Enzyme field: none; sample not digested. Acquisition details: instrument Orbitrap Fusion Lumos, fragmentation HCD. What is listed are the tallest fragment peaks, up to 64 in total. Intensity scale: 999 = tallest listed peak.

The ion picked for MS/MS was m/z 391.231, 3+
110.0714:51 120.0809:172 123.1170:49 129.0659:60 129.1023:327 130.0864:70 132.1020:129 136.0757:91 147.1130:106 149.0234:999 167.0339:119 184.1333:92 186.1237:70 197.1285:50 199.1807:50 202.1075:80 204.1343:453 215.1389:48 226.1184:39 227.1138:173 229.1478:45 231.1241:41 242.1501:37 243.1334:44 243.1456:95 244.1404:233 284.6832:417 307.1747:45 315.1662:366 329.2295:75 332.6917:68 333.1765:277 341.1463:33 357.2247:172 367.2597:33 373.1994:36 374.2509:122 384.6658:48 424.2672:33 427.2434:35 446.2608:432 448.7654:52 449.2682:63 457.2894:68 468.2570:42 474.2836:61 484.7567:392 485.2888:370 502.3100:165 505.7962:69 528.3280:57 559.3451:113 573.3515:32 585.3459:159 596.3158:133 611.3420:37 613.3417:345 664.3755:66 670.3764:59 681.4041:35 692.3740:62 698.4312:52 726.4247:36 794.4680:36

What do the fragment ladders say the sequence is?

The precursor sits at m/z 391.231 with charge 3+, so the neutral mass is 1170.671 Da.

y ions: C-terminus first, starting mass water plus a proton (19.018):
y1 147.1130: +128.0952 = K
y2 204.1343: +57.0213 = G
y3 333.1765: +129.0422 = E
y4 446.2608: +113.0843 = L/I
y5 559.3451: +113.0843 = L/I
Beyond the last y ion, up to the whole peptide (MH+): 612.33 = a gap that this step does not resolve

b ions in order from the N-terminus, measured from a proton (1.007):
b2 244.1404: +243.1331 = a gap that fits D + K, or R + S (order open)
b3 357.2247: +113.0843 = L/I
b5 613.3417: +256.1170 = tentatively Q + Q
b6 726.4247: +113.0830 = L/I

From these steps alone: [gap 243.1331]L[gap 256.1170]LLEGK. Leu and Ile weigh the same, so both are written L.

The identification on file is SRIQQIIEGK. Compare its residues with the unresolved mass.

243.1331 Da is SR, whose residues add up to 243.133.
256.1170 Da is QQ, whose residues add up to 256.117.
Total: 1170.672 Da calculated, 1170.671 Da from the precursor.

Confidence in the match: 0.99
Peak assignments:
- 129.1023: y1-H2O
- 130.0864: y1-NH3
- 147.1130: y1
- 186.1237: y2-H2O
- 204.1343: y2
- 215.1389: int IE-CO
- 227.1138: b2-NH3
- 242.1501: int IQ
- 243.1334: int IE
- 243.1456: b4^2+
- 244.1404: b2
- 307.1747: b5^2+
- 315.1662: y3-H2O
- 329.2295: a3
- 333.1765: y3
- 357.2247: b3
- 446.2608: y4
- 468.2570: b4-NH3
- 559.3451: y5
- 585.3459: a5
- 596.3158: b5-NH3
- 613.3417: b5
- 670.3764: y6-NH3
- 698.4312: a6
- 726.4247: b6